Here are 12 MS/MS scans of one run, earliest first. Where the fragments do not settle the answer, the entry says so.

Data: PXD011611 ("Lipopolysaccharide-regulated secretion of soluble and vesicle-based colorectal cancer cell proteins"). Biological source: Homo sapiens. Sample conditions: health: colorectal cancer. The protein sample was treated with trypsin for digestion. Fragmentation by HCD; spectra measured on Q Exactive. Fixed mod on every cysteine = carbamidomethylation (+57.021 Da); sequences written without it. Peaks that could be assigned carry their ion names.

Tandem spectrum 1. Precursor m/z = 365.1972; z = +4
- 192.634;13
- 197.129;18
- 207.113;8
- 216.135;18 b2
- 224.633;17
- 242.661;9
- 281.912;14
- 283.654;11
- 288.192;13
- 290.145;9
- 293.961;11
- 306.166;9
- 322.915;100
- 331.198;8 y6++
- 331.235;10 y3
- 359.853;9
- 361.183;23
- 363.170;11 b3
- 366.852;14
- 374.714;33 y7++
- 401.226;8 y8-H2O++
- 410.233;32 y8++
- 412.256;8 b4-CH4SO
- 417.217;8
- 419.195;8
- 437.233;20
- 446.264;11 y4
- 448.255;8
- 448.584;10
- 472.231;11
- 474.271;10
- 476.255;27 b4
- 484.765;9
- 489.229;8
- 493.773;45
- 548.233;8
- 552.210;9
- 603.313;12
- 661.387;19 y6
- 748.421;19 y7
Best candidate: SKM[Oxidation]IYASSKDAIK (99%)

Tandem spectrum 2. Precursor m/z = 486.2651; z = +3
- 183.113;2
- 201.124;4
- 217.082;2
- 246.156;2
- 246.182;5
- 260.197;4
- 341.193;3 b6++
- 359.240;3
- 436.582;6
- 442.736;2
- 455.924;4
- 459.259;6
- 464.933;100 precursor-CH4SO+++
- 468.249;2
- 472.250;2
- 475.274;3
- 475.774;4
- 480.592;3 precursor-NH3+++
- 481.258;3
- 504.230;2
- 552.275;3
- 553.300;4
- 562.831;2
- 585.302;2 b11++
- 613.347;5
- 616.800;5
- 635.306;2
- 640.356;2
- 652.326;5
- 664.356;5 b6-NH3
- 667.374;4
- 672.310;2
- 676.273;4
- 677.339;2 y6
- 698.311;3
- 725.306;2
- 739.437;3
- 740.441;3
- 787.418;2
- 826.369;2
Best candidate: RARPAEVGGM[Oxidation]QLR (90%)

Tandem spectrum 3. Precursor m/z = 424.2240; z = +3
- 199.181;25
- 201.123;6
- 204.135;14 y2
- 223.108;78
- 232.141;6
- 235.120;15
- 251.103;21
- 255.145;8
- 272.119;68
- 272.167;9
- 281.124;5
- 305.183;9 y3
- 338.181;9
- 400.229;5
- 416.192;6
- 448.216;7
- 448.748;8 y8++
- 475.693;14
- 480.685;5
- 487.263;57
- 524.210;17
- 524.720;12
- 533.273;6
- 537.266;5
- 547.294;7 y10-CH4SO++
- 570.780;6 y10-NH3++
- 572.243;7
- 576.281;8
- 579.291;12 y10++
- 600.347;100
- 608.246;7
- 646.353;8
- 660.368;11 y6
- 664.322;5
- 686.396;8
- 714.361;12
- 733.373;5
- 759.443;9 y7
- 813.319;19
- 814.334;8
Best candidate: LNM[Oxidation]HVNIQTGK (90%)

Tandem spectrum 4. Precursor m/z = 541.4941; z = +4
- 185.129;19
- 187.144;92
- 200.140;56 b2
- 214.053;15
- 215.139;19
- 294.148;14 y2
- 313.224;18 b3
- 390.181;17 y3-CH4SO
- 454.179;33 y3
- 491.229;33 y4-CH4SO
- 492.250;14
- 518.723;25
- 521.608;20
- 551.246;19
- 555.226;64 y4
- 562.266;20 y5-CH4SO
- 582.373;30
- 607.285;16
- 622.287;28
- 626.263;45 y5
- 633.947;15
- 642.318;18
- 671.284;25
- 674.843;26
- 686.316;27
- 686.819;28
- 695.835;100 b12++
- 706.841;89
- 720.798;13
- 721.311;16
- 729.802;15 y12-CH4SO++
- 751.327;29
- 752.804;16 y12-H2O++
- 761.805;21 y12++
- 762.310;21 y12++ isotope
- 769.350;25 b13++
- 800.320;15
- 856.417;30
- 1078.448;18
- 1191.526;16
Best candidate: AKLAEQAERYDDM[Oxidation]ATCM[Oxidation]K (90%)

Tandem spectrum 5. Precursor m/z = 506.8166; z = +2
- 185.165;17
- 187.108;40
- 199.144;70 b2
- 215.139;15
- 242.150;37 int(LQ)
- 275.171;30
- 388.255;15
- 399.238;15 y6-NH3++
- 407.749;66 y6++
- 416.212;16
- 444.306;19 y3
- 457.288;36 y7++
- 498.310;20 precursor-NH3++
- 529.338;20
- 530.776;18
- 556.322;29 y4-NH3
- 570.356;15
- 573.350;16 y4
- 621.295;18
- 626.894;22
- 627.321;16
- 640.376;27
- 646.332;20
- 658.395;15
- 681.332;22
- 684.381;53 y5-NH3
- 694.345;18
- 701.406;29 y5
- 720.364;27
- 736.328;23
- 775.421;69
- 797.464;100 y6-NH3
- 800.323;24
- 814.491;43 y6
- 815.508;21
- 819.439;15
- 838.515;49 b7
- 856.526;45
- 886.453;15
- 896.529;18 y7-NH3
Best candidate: VVLQELRR (99%)

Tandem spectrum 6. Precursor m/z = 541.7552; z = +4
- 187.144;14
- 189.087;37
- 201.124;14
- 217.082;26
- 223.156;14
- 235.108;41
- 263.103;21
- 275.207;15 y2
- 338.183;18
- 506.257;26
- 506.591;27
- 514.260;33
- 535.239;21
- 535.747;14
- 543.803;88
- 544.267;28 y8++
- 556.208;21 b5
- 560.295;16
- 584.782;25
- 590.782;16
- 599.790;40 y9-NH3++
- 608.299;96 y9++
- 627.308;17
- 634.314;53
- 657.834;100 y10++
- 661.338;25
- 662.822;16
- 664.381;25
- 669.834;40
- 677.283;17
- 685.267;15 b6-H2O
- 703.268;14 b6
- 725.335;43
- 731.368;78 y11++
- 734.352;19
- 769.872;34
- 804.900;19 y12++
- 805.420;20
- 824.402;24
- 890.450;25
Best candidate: M[Oxidation]SSYAFFVQTCREEHKK (90%)

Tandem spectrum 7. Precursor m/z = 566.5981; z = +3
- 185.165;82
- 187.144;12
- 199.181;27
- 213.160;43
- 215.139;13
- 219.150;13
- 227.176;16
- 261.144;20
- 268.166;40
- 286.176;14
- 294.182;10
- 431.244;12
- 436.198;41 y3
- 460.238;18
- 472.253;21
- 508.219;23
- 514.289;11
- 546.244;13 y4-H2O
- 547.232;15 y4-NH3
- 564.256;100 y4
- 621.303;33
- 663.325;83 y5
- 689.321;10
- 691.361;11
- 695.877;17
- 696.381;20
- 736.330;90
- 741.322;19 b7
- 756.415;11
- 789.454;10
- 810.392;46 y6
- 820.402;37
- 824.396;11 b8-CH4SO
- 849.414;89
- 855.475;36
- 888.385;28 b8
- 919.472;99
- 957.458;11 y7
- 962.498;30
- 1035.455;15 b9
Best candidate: GKM[Oxidation]SSYAFFVQTCR (90%)

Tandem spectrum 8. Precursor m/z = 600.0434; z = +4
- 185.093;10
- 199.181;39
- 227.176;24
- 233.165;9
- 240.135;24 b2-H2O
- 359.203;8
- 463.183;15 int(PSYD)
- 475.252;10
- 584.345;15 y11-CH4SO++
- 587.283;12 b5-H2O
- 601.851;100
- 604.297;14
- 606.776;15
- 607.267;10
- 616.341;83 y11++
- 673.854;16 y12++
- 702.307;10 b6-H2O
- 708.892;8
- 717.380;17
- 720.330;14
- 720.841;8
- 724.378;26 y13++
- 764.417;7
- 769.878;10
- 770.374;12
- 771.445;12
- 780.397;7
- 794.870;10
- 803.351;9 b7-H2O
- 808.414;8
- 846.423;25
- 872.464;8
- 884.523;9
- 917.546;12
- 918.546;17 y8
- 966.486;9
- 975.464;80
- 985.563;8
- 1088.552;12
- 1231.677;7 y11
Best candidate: EKPSYDTETDPSEGLM[Oxidation]NVLKK (90%)

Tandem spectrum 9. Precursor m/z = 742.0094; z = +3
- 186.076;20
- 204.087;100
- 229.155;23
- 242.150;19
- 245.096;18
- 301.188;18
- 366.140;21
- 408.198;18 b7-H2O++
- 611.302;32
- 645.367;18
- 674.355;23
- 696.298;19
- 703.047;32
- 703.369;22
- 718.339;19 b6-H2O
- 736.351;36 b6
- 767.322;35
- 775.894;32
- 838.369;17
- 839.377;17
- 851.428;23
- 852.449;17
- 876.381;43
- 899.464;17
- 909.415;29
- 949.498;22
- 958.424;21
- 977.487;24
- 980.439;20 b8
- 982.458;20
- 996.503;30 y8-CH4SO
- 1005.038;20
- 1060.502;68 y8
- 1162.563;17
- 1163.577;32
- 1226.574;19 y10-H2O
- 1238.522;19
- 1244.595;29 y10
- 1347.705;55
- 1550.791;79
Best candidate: KEETFTPM[Oxidation]PSPYYM[Oxidation]ELTK (60%)

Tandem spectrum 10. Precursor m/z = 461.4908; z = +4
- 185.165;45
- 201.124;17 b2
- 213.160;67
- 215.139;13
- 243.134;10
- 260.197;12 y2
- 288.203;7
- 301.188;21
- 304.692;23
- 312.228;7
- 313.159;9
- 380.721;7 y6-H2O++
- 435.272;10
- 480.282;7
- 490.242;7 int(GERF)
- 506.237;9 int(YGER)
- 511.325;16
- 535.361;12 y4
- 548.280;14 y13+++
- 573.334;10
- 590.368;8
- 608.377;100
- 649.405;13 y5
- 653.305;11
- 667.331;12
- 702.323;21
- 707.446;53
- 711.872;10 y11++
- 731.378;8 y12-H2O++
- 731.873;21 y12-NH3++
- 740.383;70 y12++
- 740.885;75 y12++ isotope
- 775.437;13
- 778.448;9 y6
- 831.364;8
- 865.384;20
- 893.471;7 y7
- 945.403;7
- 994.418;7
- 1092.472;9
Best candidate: SIYGERFPDENFKLK (99%)
Probable second peptide in the scan: IVVPPLPGK/2 at m/z 460.30, with b2 213.160, y3 301.188, b3 312.228, y5 511.325, y6 608.377, y7 707.446

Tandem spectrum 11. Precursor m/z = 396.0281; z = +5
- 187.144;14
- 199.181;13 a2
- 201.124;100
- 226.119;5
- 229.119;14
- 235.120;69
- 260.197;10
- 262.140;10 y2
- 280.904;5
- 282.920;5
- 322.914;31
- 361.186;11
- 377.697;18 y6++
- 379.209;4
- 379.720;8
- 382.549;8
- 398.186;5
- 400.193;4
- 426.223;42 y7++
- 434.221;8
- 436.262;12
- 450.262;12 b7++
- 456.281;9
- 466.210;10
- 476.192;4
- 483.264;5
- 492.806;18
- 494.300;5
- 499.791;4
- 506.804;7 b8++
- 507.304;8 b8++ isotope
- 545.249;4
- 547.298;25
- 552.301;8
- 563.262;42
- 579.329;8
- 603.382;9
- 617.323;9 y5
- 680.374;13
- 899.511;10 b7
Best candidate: LLHKYPFILPHQQVDK (90%)

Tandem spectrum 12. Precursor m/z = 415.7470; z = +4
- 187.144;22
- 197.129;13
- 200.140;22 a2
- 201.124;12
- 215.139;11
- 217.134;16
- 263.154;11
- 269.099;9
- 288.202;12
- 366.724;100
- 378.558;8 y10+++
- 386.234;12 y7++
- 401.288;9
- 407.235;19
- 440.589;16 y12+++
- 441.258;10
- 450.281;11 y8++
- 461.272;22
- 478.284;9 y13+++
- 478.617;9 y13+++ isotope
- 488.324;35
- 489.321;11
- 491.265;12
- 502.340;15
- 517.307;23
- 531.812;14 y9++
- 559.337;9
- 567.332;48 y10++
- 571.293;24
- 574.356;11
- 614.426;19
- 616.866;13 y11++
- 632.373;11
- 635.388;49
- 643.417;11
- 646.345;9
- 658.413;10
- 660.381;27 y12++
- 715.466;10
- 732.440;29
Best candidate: NLLSVAYKNVVGARR (99%)